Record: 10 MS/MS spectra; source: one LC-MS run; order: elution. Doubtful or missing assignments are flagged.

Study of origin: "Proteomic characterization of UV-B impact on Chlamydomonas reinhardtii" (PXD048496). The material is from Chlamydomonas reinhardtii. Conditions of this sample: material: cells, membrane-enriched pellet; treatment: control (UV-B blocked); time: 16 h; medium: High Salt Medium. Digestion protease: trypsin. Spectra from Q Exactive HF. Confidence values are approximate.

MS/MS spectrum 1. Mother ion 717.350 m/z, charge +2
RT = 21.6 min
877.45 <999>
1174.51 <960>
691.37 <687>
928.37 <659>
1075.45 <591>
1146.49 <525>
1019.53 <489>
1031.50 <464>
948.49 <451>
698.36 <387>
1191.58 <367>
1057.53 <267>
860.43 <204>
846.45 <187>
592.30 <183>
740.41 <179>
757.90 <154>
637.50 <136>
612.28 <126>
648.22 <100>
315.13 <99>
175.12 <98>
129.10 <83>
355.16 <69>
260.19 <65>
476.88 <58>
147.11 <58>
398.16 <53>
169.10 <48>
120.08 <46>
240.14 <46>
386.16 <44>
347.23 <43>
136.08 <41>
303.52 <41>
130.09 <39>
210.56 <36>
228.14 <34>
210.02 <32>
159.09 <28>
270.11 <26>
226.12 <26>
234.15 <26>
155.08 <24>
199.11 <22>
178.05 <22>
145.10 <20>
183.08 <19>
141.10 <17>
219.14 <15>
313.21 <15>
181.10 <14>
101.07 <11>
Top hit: no reliable match

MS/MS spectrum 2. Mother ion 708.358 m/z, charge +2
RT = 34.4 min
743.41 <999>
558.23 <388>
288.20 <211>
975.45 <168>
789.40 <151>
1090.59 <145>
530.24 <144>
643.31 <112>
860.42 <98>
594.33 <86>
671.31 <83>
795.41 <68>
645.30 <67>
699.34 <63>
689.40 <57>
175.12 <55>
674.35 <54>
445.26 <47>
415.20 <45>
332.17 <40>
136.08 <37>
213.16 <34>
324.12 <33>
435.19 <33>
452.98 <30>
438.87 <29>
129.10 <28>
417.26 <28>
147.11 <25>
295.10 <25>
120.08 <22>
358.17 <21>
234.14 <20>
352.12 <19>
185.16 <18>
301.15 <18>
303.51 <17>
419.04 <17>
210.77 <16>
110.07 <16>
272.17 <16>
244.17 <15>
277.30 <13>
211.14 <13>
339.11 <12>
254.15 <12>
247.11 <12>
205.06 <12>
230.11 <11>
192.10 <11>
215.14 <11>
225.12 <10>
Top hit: no reliable match

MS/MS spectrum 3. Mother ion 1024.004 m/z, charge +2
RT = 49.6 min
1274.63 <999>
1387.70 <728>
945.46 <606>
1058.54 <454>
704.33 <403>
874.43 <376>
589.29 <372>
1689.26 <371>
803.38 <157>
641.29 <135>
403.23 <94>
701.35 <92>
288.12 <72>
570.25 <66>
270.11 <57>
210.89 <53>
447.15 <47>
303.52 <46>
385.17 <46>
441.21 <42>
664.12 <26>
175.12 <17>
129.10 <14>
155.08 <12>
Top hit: no reliable match

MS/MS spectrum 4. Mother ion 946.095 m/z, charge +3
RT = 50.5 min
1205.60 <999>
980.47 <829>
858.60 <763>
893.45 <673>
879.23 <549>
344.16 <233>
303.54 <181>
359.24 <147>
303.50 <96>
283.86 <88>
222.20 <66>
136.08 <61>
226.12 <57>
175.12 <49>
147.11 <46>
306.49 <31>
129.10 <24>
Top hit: AYEPYTVAETSM(ox)GSGAGPASGAGFSDLAR
P(correct): 0.60
Identified fragments: y13 at 1205.60, y10 at 980.47, y9 at 893.45, y3 at 359.24, immonium Y at 136.08, int(AGP) at 226.12, y1 at 175.12

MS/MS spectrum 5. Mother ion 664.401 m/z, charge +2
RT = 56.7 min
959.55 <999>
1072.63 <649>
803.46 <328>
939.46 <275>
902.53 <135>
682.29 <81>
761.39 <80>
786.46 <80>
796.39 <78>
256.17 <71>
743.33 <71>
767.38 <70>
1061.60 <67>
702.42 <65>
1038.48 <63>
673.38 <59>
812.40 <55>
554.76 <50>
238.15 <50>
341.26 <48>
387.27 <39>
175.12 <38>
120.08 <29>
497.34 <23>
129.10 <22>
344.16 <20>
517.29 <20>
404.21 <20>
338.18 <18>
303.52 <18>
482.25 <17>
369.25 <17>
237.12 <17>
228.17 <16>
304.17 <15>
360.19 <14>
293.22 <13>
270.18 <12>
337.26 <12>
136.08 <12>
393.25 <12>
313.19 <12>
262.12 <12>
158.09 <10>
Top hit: no confident match

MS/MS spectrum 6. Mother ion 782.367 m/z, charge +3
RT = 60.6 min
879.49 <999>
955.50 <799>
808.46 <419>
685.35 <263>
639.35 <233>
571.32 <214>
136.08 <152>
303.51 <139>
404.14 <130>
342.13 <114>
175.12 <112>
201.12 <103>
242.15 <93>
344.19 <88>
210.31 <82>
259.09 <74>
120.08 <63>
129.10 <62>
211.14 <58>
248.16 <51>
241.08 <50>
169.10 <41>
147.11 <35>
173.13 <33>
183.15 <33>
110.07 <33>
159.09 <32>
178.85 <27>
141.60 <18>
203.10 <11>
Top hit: unassigned

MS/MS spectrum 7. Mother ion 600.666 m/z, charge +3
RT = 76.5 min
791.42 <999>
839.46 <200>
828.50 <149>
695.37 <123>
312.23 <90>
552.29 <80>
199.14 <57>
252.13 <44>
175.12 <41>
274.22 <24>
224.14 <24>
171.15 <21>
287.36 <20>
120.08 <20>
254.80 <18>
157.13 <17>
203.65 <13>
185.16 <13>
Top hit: no confident match

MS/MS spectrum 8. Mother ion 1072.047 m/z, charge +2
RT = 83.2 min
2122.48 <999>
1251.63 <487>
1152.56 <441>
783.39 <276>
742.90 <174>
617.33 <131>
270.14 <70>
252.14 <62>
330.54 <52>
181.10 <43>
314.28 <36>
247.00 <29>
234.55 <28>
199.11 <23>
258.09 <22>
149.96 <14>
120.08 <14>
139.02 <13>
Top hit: ISPTAFFQVNSPATC(cam)VLYK
P(correct): 0.60
Identified fragments: y11 at 1251.63, y10 at 1152.56, b6 at 617.33, int(PTA) at 270.14, int(PTA-H2O) at 252.14, immonium F at 120.08

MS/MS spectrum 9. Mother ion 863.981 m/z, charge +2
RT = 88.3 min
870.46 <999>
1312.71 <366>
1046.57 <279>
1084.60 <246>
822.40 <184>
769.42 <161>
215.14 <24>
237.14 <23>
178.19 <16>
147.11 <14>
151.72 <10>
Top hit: TLTVLDTLPGLEEVAR
P(correct): 0.85
Protein's organism: Chlamydomonas reinhardtii
Identified fragments: y8 at 870.46, y12 at 1312.71, y10 at 1084.60, b2 at 215.14

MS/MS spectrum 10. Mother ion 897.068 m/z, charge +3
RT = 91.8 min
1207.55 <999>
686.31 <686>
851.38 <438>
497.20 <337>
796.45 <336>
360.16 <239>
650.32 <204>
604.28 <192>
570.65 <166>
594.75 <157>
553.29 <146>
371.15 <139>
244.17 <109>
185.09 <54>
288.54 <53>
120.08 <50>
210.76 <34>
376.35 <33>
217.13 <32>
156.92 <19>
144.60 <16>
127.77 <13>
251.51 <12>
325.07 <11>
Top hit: (pyro)-QTGTSGFINSFPFDPAGMNSPSM(ox)ATK
P(correct): 0.60
Identified fragments: y12 at 1207.55, y8 at 851.38, b6-H2O at 497.20, int(PFD) at 360.16, y6 at 650.32, y12^2 at 604.28, b4 at 371.15, a2 at 185.09, immonium F at 120.08